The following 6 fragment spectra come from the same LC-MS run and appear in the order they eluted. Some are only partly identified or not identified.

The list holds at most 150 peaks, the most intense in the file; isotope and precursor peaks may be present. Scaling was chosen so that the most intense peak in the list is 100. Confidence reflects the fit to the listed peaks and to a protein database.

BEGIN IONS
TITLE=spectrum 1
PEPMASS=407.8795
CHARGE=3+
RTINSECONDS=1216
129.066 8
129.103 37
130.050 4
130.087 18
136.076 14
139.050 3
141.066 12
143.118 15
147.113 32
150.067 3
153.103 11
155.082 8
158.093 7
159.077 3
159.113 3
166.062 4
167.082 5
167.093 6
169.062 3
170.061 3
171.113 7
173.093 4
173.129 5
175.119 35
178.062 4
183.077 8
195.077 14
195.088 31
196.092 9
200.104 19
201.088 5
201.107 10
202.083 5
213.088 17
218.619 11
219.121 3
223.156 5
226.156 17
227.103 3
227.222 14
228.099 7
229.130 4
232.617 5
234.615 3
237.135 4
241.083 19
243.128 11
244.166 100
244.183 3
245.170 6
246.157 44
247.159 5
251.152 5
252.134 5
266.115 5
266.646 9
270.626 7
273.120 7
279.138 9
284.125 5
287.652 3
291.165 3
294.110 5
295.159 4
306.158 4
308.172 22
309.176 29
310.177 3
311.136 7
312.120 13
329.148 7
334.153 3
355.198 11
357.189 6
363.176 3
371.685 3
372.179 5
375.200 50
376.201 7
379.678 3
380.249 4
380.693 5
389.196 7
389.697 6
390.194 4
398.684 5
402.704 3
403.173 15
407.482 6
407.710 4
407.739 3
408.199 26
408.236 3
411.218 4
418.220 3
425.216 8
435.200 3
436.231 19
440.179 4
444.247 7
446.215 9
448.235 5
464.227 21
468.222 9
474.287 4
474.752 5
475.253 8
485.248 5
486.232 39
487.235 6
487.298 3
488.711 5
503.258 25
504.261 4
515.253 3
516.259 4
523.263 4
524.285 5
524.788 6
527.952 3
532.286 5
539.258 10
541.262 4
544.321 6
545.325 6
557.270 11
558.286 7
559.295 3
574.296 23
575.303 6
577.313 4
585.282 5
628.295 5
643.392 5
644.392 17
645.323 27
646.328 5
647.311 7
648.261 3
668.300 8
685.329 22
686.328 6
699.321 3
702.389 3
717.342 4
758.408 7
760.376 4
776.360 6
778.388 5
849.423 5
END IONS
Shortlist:
1) GTS(-18.01)VHISNAEPK 50%
2) GT(-18.01)SVHISNAEPK 35%
Positional isomers that this scan does not fully resolve.
Peak annotations for the first candidate: y2 at 244.166 | y1-H2O at 129.103 | y1 at 147.113 | y6 at 645.323 | y11-NH3^2 at 574.296 | b5 at 464.227 | a5 at 436.231 | a3 at 200.104 | y1-NH3 at 130.087 | y2-H2O at 226.156 | b2-H2O at 141.066 | y3-H2O at 355.198 | b5-H2O at 446.215 | b9^2 at 425.216 | y7 at 758.408 | y5 at 558.286 | y4 at 444.247 | internal-SNA at 273.120 | b3 at 228.099 | y2 isotope at 245.170 | b8-H2O^2 at 380.693 | y6 isotope at 646.328 | y6-NH3 at 628.295 | b8 at 778.388 | y10^2 at 532.286 | b5^2 at 232.617 | b9 at 849.423 | y8^2 at 448.235 | internal-S(-18.01)VH at 306.158 | b8-H2O at 760.376 | y5-NH3 at 541.262 | b6 at 577.313 | y5 isotope at 559.295 | b2 at 159.077

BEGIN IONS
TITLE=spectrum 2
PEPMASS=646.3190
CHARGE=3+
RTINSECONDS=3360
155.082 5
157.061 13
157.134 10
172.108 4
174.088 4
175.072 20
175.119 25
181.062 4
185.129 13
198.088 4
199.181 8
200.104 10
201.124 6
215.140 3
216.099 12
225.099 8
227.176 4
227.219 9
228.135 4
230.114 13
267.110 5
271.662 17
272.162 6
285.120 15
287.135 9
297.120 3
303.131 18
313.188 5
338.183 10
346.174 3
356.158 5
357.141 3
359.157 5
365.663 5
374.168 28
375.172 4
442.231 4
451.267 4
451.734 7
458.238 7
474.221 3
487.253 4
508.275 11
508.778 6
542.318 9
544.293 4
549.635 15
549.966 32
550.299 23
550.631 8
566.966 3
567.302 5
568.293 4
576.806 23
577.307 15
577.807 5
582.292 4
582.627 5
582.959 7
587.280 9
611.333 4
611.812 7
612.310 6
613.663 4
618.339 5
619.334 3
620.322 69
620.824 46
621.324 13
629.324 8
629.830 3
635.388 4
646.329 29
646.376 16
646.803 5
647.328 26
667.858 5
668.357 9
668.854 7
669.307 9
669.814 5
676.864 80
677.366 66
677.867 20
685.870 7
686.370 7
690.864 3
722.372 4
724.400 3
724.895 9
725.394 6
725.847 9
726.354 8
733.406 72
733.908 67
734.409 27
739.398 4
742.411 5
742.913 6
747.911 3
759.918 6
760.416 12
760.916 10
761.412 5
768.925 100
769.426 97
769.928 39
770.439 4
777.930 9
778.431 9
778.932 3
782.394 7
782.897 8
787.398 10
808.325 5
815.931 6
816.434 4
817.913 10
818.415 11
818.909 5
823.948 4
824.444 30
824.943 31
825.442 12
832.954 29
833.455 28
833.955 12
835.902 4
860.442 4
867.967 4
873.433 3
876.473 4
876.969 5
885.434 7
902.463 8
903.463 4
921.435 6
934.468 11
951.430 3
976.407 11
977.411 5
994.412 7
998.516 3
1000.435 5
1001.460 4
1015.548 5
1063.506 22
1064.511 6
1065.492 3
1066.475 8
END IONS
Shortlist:
1) SSQALLSHLYQS(+79.97)PNRR 98%
Modifications: phosphorylation on S12 | Intensity explained: 65%
Peak annotations: y13-H3PO4^2 at 768.925 | y13-H3PO4^2 isotope at 769.426 | y11-H3PO4^2 at 676.864 | y12-H3PO4^2 at 733.406 | y10-H3PO4^2 at 620.322 | y12-H3PO4^2 isotope at 733.908 | y11-H3PO4^2 isotope at 677.366 | y10-H3PO4^2 isotope at 620.824 | y13-H3PO4^2 2nd isotope at 769.928 | y14-H3PO4^2 at 832.954 | b4 at 374.168 | y14-H3PO4^2 isotope at 833.455 | y12-H3PO4^2 2nd isotope at 734.409 | y1 at 175.119 | y9-H3PO4^2 at 576.806 | b2 at 175.072 | y11-H3PO4^2 2nd isotope at 677.867 | b3 at 303.131 | y4^2 at 271.662 | b3-H2O at 285.120 | y9-H3PO4^2 isotope at 577.307 | b2-H2O at 157.061 | internal-AL at 185.129 | y10-H3PO4^2 2nd isotope at 621.324 | y14-H3PO4^2 2nd isotope at 833.955 | internal-SQ at 216.099 | y8-H3PO4^2 at 508.275 | y13^2 isotope at 818.415 | y13^2 at 817.913 | internal-LSH at 338.183 | internal-AL-CO at 157.134 | internal-QA at 200.104 | y10^2 at 669.307 | y4 at 542.318 | y11^2 at 725.847 | internal-SQA at 287.135 | y11^2 isotope at 726.354 | y7-H3PO4 at 902.463 | y12^2 isotope at 782.897 | internal-LL-CO at 199.181 | internal-SH at 225.099 | y7-H3PO4^2 at 451.734 | y12^2 at 782.394 | y8-H3PO4^2 isotope at 508.778 | y4^2 isotope at 272.162 | internal-LS at 201.124 | internal-QAL at 313.188 | b4-H2O at 356.158 | y10^2 isotope at 669.814 | y8-H3PO4 at 1015.548 | y15-H3PO4^2 isotope at 876.969 | y9-H3PO4^2 2nd isotope at 577.807 | y7 at 1000.435 | y15-H3PO4^2 at 876.473 | b4 isotope at 375.172 | internal-LLSH at 451.267 | y6-H3PO4 at 739.398 | internal-QA-CO at 172.108 | precursor-H3PO4^3 at 613.663 | y7-H3PO4 isotope at 903.463 | internal-SQ-H2O at 198.088 | b5 at 487.253 | internal-LL at 227.176 | y5-H3PO4 at 611.333 | y14-NH3^2 at 873.433 | a4 at 346.174 | b4-NH3 at 357.141

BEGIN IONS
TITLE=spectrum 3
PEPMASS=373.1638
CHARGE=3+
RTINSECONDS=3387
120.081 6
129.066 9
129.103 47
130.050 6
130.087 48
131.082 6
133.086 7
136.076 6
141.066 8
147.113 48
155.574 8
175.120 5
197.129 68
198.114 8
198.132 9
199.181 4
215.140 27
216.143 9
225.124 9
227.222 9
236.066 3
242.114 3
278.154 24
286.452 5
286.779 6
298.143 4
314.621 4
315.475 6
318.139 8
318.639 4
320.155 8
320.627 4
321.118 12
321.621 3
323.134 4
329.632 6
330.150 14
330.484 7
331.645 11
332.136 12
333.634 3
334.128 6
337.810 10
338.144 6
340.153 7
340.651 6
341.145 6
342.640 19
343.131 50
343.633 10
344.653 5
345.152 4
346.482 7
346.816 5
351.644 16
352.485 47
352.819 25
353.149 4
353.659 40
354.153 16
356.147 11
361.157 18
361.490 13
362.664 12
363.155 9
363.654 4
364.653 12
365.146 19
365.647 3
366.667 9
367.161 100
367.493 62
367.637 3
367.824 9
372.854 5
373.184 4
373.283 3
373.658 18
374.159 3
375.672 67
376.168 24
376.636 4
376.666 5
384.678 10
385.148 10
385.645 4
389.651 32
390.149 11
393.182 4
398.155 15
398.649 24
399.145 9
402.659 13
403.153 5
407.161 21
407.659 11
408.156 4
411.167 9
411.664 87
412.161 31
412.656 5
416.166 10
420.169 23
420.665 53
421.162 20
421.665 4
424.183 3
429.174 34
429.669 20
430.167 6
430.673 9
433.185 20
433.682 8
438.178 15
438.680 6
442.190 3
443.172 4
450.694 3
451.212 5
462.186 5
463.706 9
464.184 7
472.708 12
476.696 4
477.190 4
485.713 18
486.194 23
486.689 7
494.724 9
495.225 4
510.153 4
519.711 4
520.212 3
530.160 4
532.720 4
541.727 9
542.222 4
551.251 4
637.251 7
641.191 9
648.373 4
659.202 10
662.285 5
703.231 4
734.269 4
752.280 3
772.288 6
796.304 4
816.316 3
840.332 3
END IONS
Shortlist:
1) ELETLTDMK + a calcium ion in place of two protons (+37.947 Da) (site open) 90%
Peak annotations: precursor-H2O^3 at 367.161 | precursor-H2O^3 isotope at 367.493 | y1 at 147.113 | y1-NH3 at 130.087 | y1-H2O at 129.103 | y7-H2O^2 at 429.174 | a2 at 215.140 | y2 at 278.154 | y7-NH3^2 at 429.669 | y8-H2O^2 at 485.713 | y7^2 at 438.178 | y8^3 at 330.150 | y8^2 at 494.724 | b2-H2O at 225.124 | a2 isotope at 216.143 | precursor-H2O^3 2nd isotope at 367.824 | y8^3 isotope at 330.484 | y7^2 isotope at 438.680 | y7-NH3^2 isotope at 430.167 | y3 at 393.182 | y8^2 isotope at 495.225 | b7 at 840.332

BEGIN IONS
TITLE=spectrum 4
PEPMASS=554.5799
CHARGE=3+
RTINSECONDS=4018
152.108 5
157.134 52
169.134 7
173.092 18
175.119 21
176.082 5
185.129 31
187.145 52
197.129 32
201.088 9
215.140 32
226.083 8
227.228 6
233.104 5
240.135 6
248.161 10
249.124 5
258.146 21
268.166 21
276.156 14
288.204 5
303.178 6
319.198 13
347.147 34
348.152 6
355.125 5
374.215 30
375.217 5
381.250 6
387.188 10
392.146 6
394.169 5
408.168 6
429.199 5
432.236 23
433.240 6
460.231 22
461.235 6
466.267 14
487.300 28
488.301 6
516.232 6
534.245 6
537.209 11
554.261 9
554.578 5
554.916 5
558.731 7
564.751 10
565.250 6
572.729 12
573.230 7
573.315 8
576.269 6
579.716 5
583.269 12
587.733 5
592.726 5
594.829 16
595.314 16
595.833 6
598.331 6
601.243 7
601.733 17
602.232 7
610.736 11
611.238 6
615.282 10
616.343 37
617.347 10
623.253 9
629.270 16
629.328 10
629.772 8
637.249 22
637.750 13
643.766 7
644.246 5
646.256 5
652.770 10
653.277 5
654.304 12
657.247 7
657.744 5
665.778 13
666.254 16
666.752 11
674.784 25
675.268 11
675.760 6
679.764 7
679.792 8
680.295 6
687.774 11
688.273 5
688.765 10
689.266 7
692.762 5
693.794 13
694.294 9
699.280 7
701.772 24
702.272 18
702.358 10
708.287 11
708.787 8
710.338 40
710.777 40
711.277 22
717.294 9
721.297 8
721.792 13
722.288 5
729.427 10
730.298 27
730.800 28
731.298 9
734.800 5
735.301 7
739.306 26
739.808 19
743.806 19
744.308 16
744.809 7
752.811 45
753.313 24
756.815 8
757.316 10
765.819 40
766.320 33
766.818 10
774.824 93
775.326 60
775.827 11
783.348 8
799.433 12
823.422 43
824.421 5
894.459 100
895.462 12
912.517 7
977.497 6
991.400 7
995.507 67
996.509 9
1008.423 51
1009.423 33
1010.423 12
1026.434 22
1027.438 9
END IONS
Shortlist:
1) IAEFTTNLAEEEEK with a calcium ion in place of two protons (+37.947 Da) (unlocalised) 40%
Peak annotations: y13^2 at 774.824 | y13^2 isotope at 775.326 | a2 at 157.134 | y13-H2O^2 at 765.819 | y13-H2O^2 isotope at 766.320 | b2 at 185.129 | y12-NH3^2 at 730.800 | y12-H2O^2 at 730.298 | y12^2 at 739.306 | y11^2 at 674.784 | y2-H2O at 258.146 | y12^2 isotope at 739.808 | y2 at 276.156 | y11-H2O^2 at 665.778 | y13^2 2nd isotope at 775.827 | y3-H2O at 387.188 | y13-H2O^2 2nd isotope at 766.818 | y12-NH3^2 isotope at 731.298 | y4 at 534.245 | y4-H2O at 516.232 | precursor^3 isotope at 554.916 | precursor^3 at 554.578

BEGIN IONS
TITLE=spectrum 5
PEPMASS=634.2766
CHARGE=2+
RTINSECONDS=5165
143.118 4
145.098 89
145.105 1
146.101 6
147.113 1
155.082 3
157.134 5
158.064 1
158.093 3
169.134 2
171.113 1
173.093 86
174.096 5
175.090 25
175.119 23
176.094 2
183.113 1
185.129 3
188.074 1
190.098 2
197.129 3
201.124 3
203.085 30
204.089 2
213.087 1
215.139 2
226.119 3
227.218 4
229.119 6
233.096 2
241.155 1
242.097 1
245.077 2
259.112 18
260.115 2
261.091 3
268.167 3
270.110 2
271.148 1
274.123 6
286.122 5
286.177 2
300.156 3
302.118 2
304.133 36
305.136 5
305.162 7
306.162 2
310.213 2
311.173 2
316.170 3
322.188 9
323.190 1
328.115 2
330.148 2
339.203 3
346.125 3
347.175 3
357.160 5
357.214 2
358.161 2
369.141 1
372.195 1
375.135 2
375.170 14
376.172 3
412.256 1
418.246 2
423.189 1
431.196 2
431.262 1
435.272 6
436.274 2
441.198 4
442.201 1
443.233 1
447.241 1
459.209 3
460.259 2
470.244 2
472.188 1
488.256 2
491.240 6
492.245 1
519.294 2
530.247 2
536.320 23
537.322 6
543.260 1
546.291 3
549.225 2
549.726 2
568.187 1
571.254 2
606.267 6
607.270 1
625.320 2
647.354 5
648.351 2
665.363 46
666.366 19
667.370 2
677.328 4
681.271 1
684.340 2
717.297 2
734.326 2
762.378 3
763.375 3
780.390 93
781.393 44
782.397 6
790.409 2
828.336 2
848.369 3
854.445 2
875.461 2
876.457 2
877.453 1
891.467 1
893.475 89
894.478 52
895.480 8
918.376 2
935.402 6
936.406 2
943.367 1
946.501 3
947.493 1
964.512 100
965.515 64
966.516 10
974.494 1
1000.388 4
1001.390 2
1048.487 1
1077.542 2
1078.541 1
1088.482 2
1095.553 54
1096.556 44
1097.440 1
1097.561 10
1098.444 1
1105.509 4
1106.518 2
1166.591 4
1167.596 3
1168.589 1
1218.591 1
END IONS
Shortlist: no reliable match

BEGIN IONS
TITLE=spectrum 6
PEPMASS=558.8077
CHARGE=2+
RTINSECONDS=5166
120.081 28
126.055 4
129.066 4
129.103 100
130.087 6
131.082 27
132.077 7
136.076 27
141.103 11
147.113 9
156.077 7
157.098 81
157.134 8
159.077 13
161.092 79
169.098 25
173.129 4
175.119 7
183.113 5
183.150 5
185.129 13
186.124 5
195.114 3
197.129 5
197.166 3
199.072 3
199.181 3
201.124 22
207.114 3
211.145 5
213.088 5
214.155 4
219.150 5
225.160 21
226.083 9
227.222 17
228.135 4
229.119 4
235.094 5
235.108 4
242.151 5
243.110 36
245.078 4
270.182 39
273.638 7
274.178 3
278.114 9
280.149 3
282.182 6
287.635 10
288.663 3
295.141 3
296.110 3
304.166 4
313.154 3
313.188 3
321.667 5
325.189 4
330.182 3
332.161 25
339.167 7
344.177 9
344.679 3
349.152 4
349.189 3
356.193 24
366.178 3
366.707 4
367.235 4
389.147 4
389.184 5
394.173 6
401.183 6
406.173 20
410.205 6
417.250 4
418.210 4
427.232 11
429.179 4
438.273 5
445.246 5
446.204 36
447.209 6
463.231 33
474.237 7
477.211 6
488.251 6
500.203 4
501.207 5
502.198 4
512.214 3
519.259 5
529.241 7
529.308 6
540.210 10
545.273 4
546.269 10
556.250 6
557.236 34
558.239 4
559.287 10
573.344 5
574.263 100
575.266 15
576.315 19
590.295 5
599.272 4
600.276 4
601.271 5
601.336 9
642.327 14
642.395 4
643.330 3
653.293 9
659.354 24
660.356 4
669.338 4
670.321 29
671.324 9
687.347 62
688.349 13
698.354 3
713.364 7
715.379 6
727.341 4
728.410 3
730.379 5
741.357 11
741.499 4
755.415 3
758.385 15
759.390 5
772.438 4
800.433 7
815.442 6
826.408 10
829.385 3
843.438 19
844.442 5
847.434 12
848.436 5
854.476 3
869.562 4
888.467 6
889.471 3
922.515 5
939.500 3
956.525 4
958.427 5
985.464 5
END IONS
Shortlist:
1) GVLPAYNQLAA 99%
Modifications: none | Intensity explained: 46%
Peak annotations: internal-PAYNQ at 574.263 | a2 at 129.103 | b2 at 157.098 | y2 at 161.092 | internal-PAYNQL at 687.347 | b3 at 270.182 | internal-PAYN at 446.204 | Y immonium at 136.076 | internal-PAY at 332.161 | internal-NQL at 356.193 | internal-YNQ at 406.173 | b8 at 843.438 | internal-PAYNQ isotope at 575.266 | internal-PAYNQL isotope at 688.349 | y8 at 847.434 | internal-NQLA at 427.232 | b8-NH3 at 826.408 | b6 at 601.336 | a8 at 815.442 | internal-PAYN isotope at 447.209 | b7 at 715.379 | internal-LPA at 282.182 | internal-AYNQ at 477.211 | internal-LPAY at 445.246 | b8 isotope at 844.442 | a6 at 573.344 | y8 isotope at 848.436 | internal-YNQL at 519.259 | b5 at 438.273 | b4 at 367.235 | b9 at 956.525 | internal-AYN at 349.152 | b9-NH3 at 939.500 | b7-NH3 at 698.354 | internal-QLA at 313.188 | y3 at 274.178

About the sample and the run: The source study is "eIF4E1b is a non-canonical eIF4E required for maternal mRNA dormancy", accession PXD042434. The biological material was derived from Danio rerio. The study asks how the germline-specific cap-binding protein eIF4E1b stores and represses maternal mRNAs in zebrafish. Interaction partners were identified by anti-GFP immunoprecipitation with mass spectrometry from oocytes and embryos expressing GFP-tagged eIF4E1b or eIF4E1c, with wild-type lysates as bead controls. TMT proteomics of embryo stages and proteomics of mutant gonads were also performed. Protein cleavage by trypsin. Acquired with HCD fragmentation.